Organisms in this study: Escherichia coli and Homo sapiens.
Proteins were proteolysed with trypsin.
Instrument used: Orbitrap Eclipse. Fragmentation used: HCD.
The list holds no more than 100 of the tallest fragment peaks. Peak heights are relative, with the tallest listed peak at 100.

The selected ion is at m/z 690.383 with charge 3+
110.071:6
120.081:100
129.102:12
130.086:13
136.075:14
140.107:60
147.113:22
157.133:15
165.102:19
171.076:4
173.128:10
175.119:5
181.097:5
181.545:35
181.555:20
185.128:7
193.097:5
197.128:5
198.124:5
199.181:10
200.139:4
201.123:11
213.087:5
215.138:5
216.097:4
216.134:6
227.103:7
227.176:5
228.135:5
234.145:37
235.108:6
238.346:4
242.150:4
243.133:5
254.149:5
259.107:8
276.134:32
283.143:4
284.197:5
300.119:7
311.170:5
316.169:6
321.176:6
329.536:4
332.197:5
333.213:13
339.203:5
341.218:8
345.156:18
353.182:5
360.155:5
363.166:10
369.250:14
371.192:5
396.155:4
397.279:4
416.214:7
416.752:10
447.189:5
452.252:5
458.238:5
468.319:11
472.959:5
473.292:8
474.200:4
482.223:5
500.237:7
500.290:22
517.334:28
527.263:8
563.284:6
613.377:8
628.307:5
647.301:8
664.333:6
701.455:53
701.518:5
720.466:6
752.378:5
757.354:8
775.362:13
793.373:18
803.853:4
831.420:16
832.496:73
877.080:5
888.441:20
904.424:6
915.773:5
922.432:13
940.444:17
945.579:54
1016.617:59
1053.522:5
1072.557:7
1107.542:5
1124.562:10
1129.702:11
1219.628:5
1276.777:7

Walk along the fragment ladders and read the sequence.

The precursor sits at m/z 690.383 with charge 3+, so the neutral mass is 2068.127 Da.

y ladder (C-terminus first), start = water + proton (19.018):
y1 147.113: +128.095 = K
y2 234.145: +87.032 = S
y3 333.213: +99.068 = V
y 517.334: +184.121 = a gap, perhaps A + L/I
y 701.455: +184.121 = a gap, perhaps A + L/I
y 832.496: +131.041 = M
y 945.579: +113.083 = L/I
y 1016.617: +71.038 = A
y 1129.702: +113.085 = L/I
y 1276.777: +147.075 = F
The whole peptide (MH+) lies 792.36 above the last y ion, matching an unassigned stretch

b series, reading in from the N-terminus, initial value a proton (1.007):
b2 276.134: +275.127 = a gap, perhaps F + Q, or K + M(+15.99)
b3 363.166: +87.032 = S
b5 563.284: +200.118 = a gap, perhaps L/I + S, or T + V
b6 664.333: +101.049 = T
b7 793.373: +129.040 = E
b8 940.444: +147.071 = F
b9 1053.522: +113.078 = L/I
b10 1124.562: +71.040 = A

What the steps support is [275.127]S[200.118]TEFLALM[184.121][184.121]VSK; they leave the rest open. Each L may be isoleucine.

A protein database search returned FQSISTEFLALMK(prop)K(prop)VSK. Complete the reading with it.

Gap 275.127 -> FQ (275.127)
Gap 200.118 -> IS (200.116)
Gap 184.121 -> K(prop) (184.121)
Gap 184.121 -> K(prop) (184.121)
Total: 2068.128 Da calculated, 2068.127 Da from the precursor.

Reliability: 90%
Peak labels:
imm(F)	120.08
y1-H2O	129.10
y1-NH3	130.09
y1	147.11
LA-CO internal	157.13
SI-CO internal	173.13
LA internal	185.13
SI internal	201.12
QS internal	216.10
y2-H2O	216.13
y2	234.15
b2-NH3	259.11
b2	276.13
K(prop)V internal	284.20
MK(prop) internal	316.17
FLA internal	332.20
y3	333.21
b3-H2O	345.16
b3	363.17
K(prop)K(prop) internal	369.25
QSIS internal	416.21
y6^2+	416.75
b4-H2O	458.24
K(prop)K(prop)V internal	468.32
y7^2+	473.29
MK(prop)K(prop) internal	500.29
y4	517.33
b5	563.28
LMK(prop)K(prop) internal	613.38
b6-NH3	647.30
b6	664.33
y5	701.46
b7-H2O	775.36
b7	793.37
y6	832.50
b8-H2O	922.43
b8	940.44
y7	945.58
y8	1016.62
b9	1053.52
b10-NH3	1107.54
b10	1124.56
y9	1129.70
b11-H2O	1219.63
y10	1276.78